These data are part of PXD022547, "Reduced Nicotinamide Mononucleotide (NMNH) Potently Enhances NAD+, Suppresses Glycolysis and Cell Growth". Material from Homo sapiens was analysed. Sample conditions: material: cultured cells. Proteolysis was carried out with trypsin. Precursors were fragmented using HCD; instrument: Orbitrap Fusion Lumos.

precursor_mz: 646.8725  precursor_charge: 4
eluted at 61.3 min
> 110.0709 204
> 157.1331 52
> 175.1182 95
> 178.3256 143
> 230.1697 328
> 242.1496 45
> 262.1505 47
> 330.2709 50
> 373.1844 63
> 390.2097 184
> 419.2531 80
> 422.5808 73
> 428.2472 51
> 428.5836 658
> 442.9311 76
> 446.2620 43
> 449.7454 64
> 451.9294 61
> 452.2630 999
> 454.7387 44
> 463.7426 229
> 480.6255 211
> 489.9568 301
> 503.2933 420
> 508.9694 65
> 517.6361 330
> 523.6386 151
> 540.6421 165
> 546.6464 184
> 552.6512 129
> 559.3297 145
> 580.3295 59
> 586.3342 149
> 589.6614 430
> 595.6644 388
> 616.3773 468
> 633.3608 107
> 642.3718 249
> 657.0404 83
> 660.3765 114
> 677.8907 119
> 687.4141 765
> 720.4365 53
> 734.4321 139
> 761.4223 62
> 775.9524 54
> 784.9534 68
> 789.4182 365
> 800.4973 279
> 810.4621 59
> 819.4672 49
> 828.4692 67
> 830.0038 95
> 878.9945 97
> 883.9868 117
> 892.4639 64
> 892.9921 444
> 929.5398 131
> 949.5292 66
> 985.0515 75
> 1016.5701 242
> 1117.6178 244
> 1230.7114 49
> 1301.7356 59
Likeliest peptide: (tmt)-SLETEHK(tmt)ALTSEIALLQSR (0.99)
Chemical formula: C107[13C]8H196N28[15N]2O36
Calculated mass: 2583.4638 Da
Intensity explained: 78%
Source protein: Dolichyl-diphosphooligosaccharide--protein glycosyltransferase subunit 1 (RPN1, P04843)
Location: 518-536
Protein's organism: Homo sapiens
Order taken from the database: S1-E3
Annotated peaks:
mz,ion
110.0709,imm H
175.1182,y1
230.1697,intact tag
242.1496,internal LQ
262.1505,y2
373.1844,y3-NH3
390.2097,y3
428.5836,b7+++
452.2630,b8+++
454.7387,b6-H2O++
463.7426,b6++
489.9568,b9+++
503.2933,y4
523.6386,b10+++
552.6512,b11+++
559.3297,b3
595.6644,b12+++
616.3773,y5
633.3608,b13+++
642.3718,b7++
657.0404,b14+++
660.3765,b4
677.8907,b8++
687.4141,y6
734.4321,b9++
761.4223,a5
775.9524,b10-H2O++
784.9534,b10++
789.4182,b5
800.4973,y7
819.4672,b11-H2O++
828.4692,b11++
830.0038,y13++
883.9868,b12-H2O++
892.9921,b12++
929.5398,y8
949.5292,b13++
985.0515,b14++
1016.5701,y9
1117.6178,y10
1230.7114,y11
1301.7356,y12